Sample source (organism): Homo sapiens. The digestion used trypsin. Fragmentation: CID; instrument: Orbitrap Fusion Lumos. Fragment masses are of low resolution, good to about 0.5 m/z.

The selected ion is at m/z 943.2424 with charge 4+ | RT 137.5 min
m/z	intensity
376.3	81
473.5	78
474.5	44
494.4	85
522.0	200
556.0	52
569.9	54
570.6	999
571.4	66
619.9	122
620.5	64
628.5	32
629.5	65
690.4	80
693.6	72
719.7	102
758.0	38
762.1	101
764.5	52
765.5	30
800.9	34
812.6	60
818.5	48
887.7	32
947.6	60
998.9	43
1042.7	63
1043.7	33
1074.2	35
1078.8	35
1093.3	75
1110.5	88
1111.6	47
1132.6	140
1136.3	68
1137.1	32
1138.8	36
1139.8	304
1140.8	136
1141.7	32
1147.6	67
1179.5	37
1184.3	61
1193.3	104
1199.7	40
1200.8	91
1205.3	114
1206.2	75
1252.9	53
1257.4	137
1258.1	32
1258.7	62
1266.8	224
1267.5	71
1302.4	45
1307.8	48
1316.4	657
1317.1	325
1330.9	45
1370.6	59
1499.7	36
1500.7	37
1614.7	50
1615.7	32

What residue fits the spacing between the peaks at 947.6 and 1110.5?
For a gap of 162.9, the match is tyrosine (Y), with residue mass 163.1.

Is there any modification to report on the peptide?
Yes. On the peptide: a TMT 6/10/11-plex tag on the N-terminus, carbamidomethylation on C12, a TMT 6/10/11-plex tag on K23 and a TMT 6/10/11-plex tag on K25.

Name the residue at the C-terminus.
K, that is, lysine.

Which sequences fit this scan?
[+229.1629]-TYPVQEYFLEDC[+57.0215]IQMTHFVPPPK[+229.1629]DK[+229.1629] (0.99)

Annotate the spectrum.
| m/z | ion |
|---|---|
| 376.3 | y1 |
| 494.4 | b2 |
| 522.0 | y5++ |
| 570.6 | y6++ |
| 619.9 | y7++ |
| 690.4 | b4 |
| 693.6 | y8++ |
| 719.7 | y14+++ |
| 762.1 | y9++ |
| 812.6 | y10++ |
| 818.5 | b5 |
| 947.6 | b6 |
| 1042.7 | y5 |
| 1043.7 | y5 isotope |
| 1074.2 | b15++ |
| 1078.8 | y14++ |
| 1110.5 | b7 |
| 1111.6 | b7 isotope |
| 1132.6 | b24+++ |
| 1136.3 | y15++ |
| 1139.8 | y6 |
| 1140.8 | y6 isotope |
| 1193.3 | b17++ |
| 1200.8 | y16++ |
| 1257.4 | y17++ |
| 1266.8 | b18++ |
| 1316.4 | b19++ |
| 1330.9 | y18++ |
| 1370.6 | b9 |
| 1499.7 | b10 |
| 1500.7 | b10 isotope |
| 1614.7 | b11 |
| 1615.7 | b11 isotope |

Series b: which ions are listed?
b2, b4, b5, b6, b7, b9, b10, b11, b15, b17, b18, b19 and b24.

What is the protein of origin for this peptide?
ATP-dependent RNA helicase A (DHX9, Q08211), residues 567 to 591.

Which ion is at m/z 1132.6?
m/z 1132.6 corresponds to b24+++, i.e. the first 24 residues (TYPVQEYFLEDCIQMTHFVPPPKD), charge 3+.

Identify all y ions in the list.
y1, y5, y6, y7, y8, y9, y10, y14, y15, y16, y17 and y18.